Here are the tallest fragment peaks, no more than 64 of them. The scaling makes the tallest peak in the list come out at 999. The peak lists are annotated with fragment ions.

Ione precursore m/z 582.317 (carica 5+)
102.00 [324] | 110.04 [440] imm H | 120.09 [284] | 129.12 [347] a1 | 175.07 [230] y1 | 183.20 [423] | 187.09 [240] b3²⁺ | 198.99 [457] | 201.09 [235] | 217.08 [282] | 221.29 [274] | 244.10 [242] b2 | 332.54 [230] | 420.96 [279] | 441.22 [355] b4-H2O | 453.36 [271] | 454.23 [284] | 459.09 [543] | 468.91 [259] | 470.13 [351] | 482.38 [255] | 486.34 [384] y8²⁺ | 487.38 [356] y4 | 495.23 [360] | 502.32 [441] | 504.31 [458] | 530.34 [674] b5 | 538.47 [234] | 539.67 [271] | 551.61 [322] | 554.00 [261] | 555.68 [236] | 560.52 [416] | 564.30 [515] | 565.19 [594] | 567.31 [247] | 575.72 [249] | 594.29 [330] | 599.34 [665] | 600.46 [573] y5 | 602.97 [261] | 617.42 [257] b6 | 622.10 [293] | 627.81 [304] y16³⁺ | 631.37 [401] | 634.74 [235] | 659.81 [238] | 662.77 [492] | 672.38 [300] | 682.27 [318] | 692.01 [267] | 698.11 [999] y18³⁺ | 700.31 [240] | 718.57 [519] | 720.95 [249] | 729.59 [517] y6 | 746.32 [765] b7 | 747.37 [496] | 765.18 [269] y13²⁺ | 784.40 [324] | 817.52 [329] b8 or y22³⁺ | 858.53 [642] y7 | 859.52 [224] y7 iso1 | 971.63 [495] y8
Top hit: RSQSASEAPLSQHTLETLLEEIKALR [99%]
Mods: none; Chemical formula: C124H211N37O43; Theoretical neutral mass: 2906.5461 Da; Intensity explained: 37%; Bond coverage: 14 of 25; Source protein: Coronin-6 (Coro6, Q920M5); Measured neutral mass: 2906.549 Da

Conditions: Taxonomy: Mus musculus. The peptides come from proteins digested with trypsin. Fragment m/z values are accurate only to about 0.5.